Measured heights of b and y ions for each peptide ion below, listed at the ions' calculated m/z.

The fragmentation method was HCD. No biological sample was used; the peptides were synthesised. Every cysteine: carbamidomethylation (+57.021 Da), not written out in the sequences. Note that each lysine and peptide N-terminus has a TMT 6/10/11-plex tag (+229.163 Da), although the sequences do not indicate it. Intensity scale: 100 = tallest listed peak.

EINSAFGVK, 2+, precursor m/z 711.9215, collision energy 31
359.213 | 100 = b1
376.276 | 92 = y1
472.297 | 62 = b2
475.344 | 18 = y2
532.366 | 62 = y3
586.340 | 44 = b3
673.372 | 38 = b4
679.434 | 55 = y4
744.409 | 54 = b5
750.471 | 30 = y5
837.503 | 42 = y6
891.477 | 47 = b6
948.499 | 44 = b7
951.546 | 84 = y7
1047.567 | 61 = b8
1064.630 | 64 = y8

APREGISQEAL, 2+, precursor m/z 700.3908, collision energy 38
132.102 | 17 = y1
203.139 | 14 = y2
301.207 | 33 = b1
332.182 | 2 = y3
370.716 | 4 = b5^2
427.258 | 4 = b6^2
470.774 | 11 = b7^2
534.804 | 27 = b8^2
554.361 | 2 = b3
599.325 | 100 = b9^2
634.843 | 38 = b10^2
740.425 | 2 = b5
853.509 | 2 = b6
940.541 | 4 = b7
1068.600 | 3 = b8
1099.574 | 16 = y10
1197.642 | 5 = b9

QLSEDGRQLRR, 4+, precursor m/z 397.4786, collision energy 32
175.119 | 18 = y1
262.500 | 100 = y6^3
286.685 | 2 = y4^2
300.842 | 17 = y7^3
343.856 | 2 = y8^3
358.229 | 48 = b1
372.867 | 3 = y9^3
410.562 | 1 = y10^3
450.760 | 5 = y7^2
471.313 | 16 = b2
471.598 | 3 = b10^3
515.281 | 5 = y8^2
558.345 | 6 = b3
558.797 | 7 = y9^2
615.339 | 4 = y10^2
687.387 | 5 = b4
802.414 | 20 = b5

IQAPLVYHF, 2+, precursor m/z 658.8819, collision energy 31
166.086 | 1 = y1
303.145 | 72 = y2
343.254 | 10 = b1
466.208 | 18 = y3
471.313 | 18 = b2
542.350 | 48 = b3
565.277 | 3 = y4
576.342 | 12 = b8^2
639.403 | 6 = b4
752.487 | 70 = b5
775.414 | 4 = y6
846.451 | 1 = y7
851.555 | 100 = b6
1014.619 | 72 = b7

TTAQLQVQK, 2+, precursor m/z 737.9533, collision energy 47
331.218 | 68 = b1
376.276 | 59 = y1
432.266 | 70 = b2
503.303 | 65 = b3
504.334 | 42 = y2
631.361 | 100 = b4
731.461 | 9 = y4
744.445 | 31 = b5
872.504 | 20 = b6
971.572 | 3 = b7

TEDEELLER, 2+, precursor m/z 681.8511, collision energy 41
175.119 | 100 = y1
304.162 | 12 = y2
331.218 | 11 = b1
417.246 | 8 = y3
460.260 | 15 = b2
530.330 | 25 = y4
575.287 | 56 = b3
659.372 | 16 = y5
704.330 | 47 = b4
788.415 | 37 = y6
833.373 | 97 = b5
903.442 | 12 = y7
946.457 | 27 = b6
1032.484 | 7 = y8
1059.541 | 4 = b7

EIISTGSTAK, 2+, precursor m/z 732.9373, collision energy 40
359.213 | 100 = b1
376.276 | 1 = y1
472.297 | 52 = b2
548.361 | 7 = y3
585.381 | 20 = b3
635.393 | 4 = y4
672.413 | 9 = b4
692.414 | 9 = y5
773.461 | 3 = b5
793.462 | 6 = y6
830.482 | 3 = b6
880.494 | 10 = y7
917.514 | 5 = b7
993.578 | 5 = y8
1106.662 | 3 = y9

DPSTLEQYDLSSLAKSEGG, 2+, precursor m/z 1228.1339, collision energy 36
345.197 | 100 = b1
442.250 | 4 = b2
529.282 | 11 = b3
630.330 | 19 = b4
706.393 | 23 = y5
743.414 | 16 = b5
777.430 | 23 = y6
872.456 | 22 = b6
890.514 | 9 = y7
977.547 | 12 = y8
1000.515 | 14 = b7
1054.070 | 12 = b15^2
1056.039 | 1 = y18^2
1064.578 | 15 = y9
1097.586 | 3 = b16^2
1162.107 | 5 = b17^2
1163.578 | 6 = b8
1177.663 | 20 = y10
1190.618 | 1 = b18^2
1278.605 | 20 = b9
1292.690 | 9 = y11
1391.689 | 4 = b10
1455.753 | 7 = y12
1478.721 | 2 = b11
1565.753 | 2 = b12
1583.811 | 4 = y13
1712.854 | 2 = y14
1825.938 | 1 = y15

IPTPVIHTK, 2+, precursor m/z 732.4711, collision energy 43
343.254 | 100 = b1
364.237 | 5 = y4^2
376.276 | 53 = y1
440.307 | 6 = b2
462.297 | 9 = y6^2
477.323 | 76 = y2
541.355 | 13 = b3
614.382 | 72 = y3
727.466 | 28 = y4
737.476 | 11 = b5
826.535 | 6 = y5
850.560 | 5 = b6
923.588 | 29 = y6
1121.688 | 19 = y8

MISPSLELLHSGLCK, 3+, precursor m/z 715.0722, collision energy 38
361.211 | 13 = b1
376.276 | 40 = y1
465.755 | 27 = y6^2
474.295 | 15 = b2
536.306 | 20 = y2
561.327 | 20 = b3
649.390 | 10 = y3
675.886 | 5 = b10^2
706.412 | 35 = y4
719.402 | 5 = b11^2
745.412 | 19 = b5
793.444 | 61 = y5
858.496 | 13 = b6
930.503 | 25 = y6
987.538 | 100 = b7
1043.587 | 6 = y7
1100.622 | 15 = b8
1213.706 | 9 = b9

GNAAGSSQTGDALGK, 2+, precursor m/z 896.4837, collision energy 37
287.192 | 19 = b1
376.276 | 43 = y1
401.235 | 46 = b2
433.297 | 79 = y2
472.272 | 54 = b3
543.309 | 50 = b4
546.381 | 36 = y3
600.330 | 25 = b5
617.418 | 100 = y4
687.362 | 27 = b6
732.445 | 11 = y5
774.394 | 17 = b7
789.467 | 27 = y6
890.514 | 25 = y7
902.453 | 28 = b8
1003.501 | 16 = b9
1018.573 | 8 = y8
1060.522 | 9 = b10
1105.605 | 14 = y9
1175.549 | 70 = b11
1192.637 | 10 = y10
1246.586 | 19 = b12
1249.659 | 30 = y11
1320.696 | 15 = y12
1359.670 | 14 = b13
1391.733 | 7 = y13
1416.692 | 8 = b14
1505.776 | 4 = y14

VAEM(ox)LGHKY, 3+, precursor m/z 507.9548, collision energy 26
329.239 | 5 = b1
338.703 | 47 = y3^2
367.213 | 34 = y4^2
400.276 | 10 = b2
423.755 | 12 = y5^2
492.263 | 54 = b7^2
497.273 | 11 = y6^2
529.318 | 47 = b3
539.339 | 100 = y2
597.313 | 8 = y8^2
733.419 | 56 = y4
789.438 | 15 = b5
846.459 | 52 = b6

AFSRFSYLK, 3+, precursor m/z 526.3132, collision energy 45
301.207 | 56 = b1
346.208 | 17 = b4^2
376.276 | 100 = y1
419.742 | 2 = b5^2
448.276 | 52 = b2
463.258 | 6 = b6^2
489.360 | 71 = y2
535.308 | 31 = b3
544.790 | 5 = b7^2
565.332 | 2 = y7^2
601.332 | 4 = b8^2
638.866 | 3 = y8^2
652.423 | 27 = y3
691.409 | 2 = b4
739.455 | 30 = y4
838.477 | 2 = b5
886.524 | 15 = y5
925.509 | 2 = b6
1088.573 | 3 = b7
1201.657 | 2 = b8